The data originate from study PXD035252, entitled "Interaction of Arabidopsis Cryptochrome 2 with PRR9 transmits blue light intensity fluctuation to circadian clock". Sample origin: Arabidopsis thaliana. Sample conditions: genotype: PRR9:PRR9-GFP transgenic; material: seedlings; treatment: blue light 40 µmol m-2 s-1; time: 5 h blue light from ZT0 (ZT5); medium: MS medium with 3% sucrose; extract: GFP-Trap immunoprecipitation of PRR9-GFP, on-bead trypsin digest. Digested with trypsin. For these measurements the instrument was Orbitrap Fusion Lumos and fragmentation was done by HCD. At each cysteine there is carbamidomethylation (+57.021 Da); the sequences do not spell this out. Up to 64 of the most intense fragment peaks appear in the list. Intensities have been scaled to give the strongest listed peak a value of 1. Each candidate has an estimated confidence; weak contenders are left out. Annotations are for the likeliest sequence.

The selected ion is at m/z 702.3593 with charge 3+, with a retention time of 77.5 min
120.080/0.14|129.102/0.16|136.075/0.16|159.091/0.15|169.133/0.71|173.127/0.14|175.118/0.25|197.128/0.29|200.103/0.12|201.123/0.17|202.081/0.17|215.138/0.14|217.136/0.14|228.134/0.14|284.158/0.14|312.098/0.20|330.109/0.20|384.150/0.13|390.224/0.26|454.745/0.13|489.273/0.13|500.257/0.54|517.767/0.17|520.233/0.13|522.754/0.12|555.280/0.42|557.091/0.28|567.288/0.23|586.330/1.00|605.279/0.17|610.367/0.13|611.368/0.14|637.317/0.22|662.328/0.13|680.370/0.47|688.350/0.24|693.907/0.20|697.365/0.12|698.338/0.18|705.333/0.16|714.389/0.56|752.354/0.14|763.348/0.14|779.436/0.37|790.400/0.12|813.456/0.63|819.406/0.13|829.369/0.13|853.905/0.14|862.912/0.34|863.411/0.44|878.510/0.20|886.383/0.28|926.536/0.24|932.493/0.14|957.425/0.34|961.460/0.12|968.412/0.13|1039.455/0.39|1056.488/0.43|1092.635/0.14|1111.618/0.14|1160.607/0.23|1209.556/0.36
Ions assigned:
175.118 → y1
284.158 → int(PVS)
500.257 → y5
520.233 → y10(2+)
605.279 → y12(2+)
637.317 → y6
705.333 → y14(2+)
752.354 → y7
819.406 → y16(2+)
853.905 → y17-H2O(2+)
862.912 → y17(2+)
863.411 → y17(2+) isotope
878.510 → b9-H2O
968.412 → y9
1039.455 → y10
1209.556 → y12
First choice: LAPVSLDSIGIAESDHPGNGR - 0.99
Modifications: none; Formula: C89H145N27O32; Mass error: +0.6 ppm; Neutral mass: 2104.056 Da